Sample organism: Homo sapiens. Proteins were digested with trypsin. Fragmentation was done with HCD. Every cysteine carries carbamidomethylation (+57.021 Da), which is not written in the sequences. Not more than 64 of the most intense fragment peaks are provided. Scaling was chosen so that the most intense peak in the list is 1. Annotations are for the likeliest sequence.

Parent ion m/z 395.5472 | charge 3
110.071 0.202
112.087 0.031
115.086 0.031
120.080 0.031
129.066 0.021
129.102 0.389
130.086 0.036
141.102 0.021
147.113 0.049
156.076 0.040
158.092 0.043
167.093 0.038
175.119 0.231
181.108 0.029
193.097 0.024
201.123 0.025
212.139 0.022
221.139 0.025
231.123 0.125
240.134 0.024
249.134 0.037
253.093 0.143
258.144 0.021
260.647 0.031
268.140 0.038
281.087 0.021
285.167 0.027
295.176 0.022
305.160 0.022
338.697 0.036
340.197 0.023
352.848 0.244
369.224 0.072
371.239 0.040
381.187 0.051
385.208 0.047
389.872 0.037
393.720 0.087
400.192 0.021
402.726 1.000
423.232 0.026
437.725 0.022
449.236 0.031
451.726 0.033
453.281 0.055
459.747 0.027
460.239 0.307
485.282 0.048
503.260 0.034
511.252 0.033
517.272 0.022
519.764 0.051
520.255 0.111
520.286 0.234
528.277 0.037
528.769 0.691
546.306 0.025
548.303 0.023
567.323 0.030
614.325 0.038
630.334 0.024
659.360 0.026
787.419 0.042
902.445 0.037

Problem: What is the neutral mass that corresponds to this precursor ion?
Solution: From (m/z − 1.00728) × 3 we get 1183.620 Da.

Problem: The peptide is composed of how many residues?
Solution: Residue count: 9.

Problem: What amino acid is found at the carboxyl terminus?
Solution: It is arginine (R).

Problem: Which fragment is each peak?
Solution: {"y1 +R": 175.119, "y3 +TF": 423.232, "y4 +P": 520.286, "y4 2+": 260.647, "y5 2+ +R": 338.697, "y6 2+ +Q": 402.726, "y7 2+ +N[Deamidated]": 460.239, "y8 2+ +H": 528.769, "y8 3+": 352.848, "b3 +KHN[Deamidated]": 381.187, "y1-NH3": 158.092, "y2-NH3": 305.160, "y4-NH3": 503.260, "y5-NH3": 659.360, "y6-NH3": 787.419, "y6-H2O 2+": 393.720, "y7-NH3": 902.445, "y7-NH3 2+": 451.726, "y8-H2O 2+": 519.764, "y8-NH3 2+": 520.255, "b2-NH3": 249.134, "prec-NH3 3+": 389.872, "internal HN[Deamidated]": 253.093, "internal QR": 285.167, "internal N[Deamidated]QR": 400.192, "Imm-H": 110.071, "Imm-R-NH3": 112.087, "Imm-F": 120.080}

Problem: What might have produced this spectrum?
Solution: KHN[Deamidated]QRPTFR - firm